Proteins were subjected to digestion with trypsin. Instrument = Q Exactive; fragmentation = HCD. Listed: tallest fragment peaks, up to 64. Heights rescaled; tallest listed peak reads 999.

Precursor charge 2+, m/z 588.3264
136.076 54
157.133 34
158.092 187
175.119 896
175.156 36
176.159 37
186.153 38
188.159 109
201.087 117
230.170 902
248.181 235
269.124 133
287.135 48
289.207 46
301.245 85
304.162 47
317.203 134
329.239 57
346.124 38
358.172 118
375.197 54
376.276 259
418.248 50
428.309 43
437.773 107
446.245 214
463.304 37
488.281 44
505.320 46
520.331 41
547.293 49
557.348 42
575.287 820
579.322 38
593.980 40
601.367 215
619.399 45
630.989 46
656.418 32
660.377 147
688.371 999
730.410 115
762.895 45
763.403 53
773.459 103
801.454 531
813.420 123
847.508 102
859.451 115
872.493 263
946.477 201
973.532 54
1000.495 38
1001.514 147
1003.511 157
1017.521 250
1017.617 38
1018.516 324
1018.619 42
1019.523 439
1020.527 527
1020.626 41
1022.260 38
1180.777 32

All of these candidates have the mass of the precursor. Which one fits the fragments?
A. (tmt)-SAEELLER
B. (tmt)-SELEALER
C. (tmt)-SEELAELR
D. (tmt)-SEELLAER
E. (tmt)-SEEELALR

(D)

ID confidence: 90%
Other contenders: (tmt)-SEELIAER [5%]
Peaks accounted for for the leading candidate: y1-NH3 158.092, y1 175.119, AE internal 201.087, intact tag 230.170, y2-NH3 287.135, a1 289.207, y2 304.162, b1 317.203, y3-NH3 358.172, y3 375.197, a2 418.248, b2 446.245, y4 488.281, a3 547.293, b3 575.287, parent-H2O++ 579.322, y5 601.367, a4 660.377, b4 688.371, y6 730.410, a5 773.459, b5 801.454, y7 859.451, b6 872.493